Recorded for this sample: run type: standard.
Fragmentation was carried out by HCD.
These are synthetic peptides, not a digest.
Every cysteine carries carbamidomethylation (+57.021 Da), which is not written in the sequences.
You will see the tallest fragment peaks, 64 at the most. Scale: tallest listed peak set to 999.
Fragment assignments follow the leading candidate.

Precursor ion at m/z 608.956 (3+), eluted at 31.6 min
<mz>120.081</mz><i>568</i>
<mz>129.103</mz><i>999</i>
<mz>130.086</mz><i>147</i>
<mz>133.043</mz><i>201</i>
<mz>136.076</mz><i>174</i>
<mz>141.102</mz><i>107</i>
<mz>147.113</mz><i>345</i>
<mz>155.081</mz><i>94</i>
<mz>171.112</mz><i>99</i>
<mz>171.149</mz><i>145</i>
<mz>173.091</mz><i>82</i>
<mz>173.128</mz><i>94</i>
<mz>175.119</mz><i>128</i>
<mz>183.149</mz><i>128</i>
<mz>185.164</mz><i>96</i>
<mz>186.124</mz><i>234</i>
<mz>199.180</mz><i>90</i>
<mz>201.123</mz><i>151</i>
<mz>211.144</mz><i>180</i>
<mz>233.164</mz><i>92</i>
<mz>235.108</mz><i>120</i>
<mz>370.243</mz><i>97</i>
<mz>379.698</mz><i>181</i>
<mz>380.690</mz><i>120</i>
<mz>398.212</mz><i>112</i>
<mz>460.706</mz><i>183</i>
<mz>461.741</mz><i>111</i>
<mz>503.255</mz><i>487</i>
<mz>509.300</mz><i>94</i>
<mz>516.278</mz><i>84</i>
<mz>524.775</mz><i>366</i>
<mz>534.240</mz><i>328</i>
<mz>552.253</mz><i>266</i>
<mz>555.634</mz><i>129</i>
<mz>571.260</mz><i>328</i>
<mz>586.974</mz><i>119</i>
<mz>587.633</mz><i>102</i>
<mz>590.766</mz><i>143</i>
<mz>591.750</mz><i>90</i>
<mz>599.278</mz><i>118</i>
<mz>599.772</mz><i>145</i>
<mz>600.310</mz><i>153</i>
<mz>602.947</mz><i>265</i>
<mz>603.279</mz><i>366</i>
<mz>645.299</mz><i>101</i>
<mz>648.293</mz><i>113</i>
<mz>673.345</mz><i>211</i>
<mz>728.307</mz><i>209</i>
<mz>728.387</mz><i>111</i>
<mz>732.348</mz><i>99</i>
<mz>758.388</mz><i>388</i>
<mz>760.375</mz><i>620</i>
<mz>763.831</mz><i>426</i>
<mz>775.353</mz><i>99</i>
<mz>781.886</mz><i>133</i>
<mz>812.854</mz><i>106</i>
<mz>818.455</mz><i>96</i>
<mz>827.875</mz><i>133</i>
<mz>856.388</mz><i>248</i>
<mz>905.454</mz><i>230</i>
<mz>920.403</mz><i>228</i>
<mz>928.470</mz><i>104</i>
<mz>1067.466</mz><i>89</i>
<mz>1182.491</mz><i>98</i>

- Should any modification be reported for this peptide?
  No modifications to list.

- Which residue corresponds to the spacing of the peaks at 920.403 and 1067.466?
  A residue mass of 147.068, that of phenylalanine (F), matches the observed gap of 147.063.

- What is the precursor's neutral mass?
  Result 1823.846 Da; calc: (m/z − 1.00728) × 3.

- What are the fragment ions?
  129.103 is y1-H2O+, 760.375 is y6+, 120.081 is imm. F, 763.831 is y12++, 758.388 is b7+, 603.279 is precursor-NH3+++, 147.113 is y1+, 571.260 is y14+++, 534.240 is y8++, 552.253 is y13+++, 602.947 is precursor-H2O+++, 856.388 is y14++, 186.124 is internal GK, 905.454 is b8+, 920.403 is y7+, 673.345 is y5+, 728.307 is y11++, 133.043 is imm. C(cam), 460.706 is y7++, 379.698 is b7++, 130.086 is y1-NH3+, 827.875 is y13++, 235.108 is internal SF, 380.690 is y6++, 648.293 is y10++, 398.212 is y3+, 141.102 is b3-H2O++, 171.112 is b2+, 1182.491 is y9+, 370.243 is b4+, 591.750 is y9++, 1067.466 is y8+

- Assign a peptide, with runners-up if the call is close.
  LGKACIDFCSFQNHK (confidence 0.99)